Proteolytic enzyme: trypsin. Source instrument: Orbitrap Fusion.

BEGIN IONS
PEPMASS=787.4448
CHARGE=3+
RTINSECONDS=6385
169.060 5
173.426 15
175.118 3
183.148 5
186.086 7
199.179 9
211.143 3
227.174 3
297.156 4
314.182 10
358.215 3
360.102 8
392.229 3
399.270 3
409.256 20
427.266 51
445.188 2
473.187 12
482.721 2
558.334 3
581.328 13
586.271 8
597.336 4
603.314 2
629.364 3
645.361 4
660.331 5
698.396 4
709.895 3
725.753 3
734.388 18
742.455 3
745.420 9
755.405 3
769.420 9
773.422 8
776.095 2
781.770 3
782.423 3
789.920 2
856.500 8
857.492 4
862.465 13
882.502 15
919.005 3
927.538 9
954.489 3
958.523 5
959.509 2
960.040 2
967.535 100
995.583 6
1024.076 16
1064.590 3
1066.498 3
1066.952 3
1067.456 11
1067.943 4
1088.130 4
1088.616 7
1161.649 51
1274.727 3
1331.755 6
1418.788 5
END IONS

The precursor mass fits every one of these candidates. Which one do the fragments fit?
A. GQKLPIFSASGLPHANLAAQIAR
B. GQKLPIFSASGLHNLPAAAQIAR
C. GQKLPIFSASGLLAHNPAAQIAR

Answer: A
Per candidate, the matched b and y ions number 21 for A, 19 for B and 18 for C.

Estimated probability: 99%
Fragment matches: 175.118 = y1, 558.334 = y5, 742.455 = y7, 856.500 = y8, 927.538 = y9, 1064.590 = y10, 1161.649 = y11, 581.328 = y11^2, 1274.727 = y12, 1331.755 = y13, 1418.788 = y14, 709.895 = y14^2, 745.420 = y15^2, 862.465 = y17^2, 919.005 = y18^2, 967.535 = y19^2, 1024.076 = y20^2, 1088.130 = y21^2, 725.753 = y21^3, 186.086 = b2, 314.182 = b3, 427.266 = b4, 958.523 = y19-H2O^2, 169.060 = b2-NH3, 297.156 = b3-NH3, 409.256 = b4-H2O, 399.270 = a4, 781.770 = precursor-NH3^3, 183.148 = internal LP-CO, 211.143 = internal LP, 603.314 = internal PIFSAS